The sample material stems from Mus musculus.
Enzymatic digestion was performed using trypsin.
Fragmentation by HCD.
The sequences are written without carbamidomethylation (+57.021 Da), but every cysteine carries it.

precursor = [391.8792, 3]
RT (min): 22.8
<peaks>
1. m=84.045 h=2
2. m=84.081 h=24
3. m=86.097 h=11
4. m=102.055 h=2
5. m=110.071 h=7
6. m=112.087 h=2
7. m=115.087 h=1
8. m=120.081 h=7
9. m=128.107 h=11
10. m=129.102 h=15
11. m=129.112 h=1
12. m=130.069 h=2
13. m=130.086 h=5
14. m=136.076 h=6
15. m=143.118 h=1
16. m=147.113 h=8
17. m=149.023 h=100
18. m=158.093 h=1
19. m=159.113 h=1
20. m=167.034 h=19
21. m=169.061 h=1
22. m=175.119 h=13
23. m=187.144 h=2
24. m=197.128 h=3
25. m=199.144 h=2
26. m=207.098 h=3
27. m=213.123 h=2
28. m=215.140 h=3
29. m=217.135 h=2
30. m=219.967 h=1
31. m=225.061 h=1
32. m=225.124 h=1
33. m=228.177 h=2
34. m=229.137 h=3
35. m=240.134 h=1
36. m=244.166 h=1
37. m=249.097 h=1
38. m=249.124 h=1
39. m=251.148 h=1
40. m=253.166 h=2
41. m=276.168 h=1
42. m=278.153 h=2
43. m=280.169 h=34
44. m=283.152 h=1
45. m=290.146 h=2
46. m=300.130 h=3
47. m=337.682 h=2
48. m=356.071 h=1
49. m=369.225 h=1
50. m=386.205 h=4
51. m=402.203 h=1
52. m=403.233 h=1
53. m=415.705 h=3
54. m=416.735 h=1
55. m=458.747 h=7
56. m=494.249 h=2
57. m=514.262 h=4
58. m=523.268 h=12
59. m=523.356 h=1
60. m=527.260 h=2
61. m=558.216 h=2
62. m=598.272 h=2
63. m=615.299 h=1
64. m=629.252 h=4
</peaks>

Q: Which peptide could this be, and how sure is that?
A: KELEDLRDR
Est. probability: 0.98

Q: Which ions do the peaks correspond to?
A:
* 280.169 = y4++
* 84.081 = imm. K-NH3
* 175.119 = y1
* 523.268 = y8++
* 86.097 = imm. L/I
* 458.747 = y7++
* 386.205 = p-NH3+++
* 514.262 = y8-H2O++
* 84.045 = imm. E-H2O
* 598.272 = b5-NH3
* 290.146 = y2
* 337.682 = y5++
* 102.055 = imm. E
* 112.087 = imm. R-NH3
* 158.093 = y1-NH3
* 240.134 = b2-H2O
* 615.299 = b5
* 129.112 = imm. R
* 402.203 = y6++

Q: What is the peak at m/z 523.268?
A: That peak, m/z 523.268, is y8++: the last 8 residues (ELEDLRDR), charge 2+.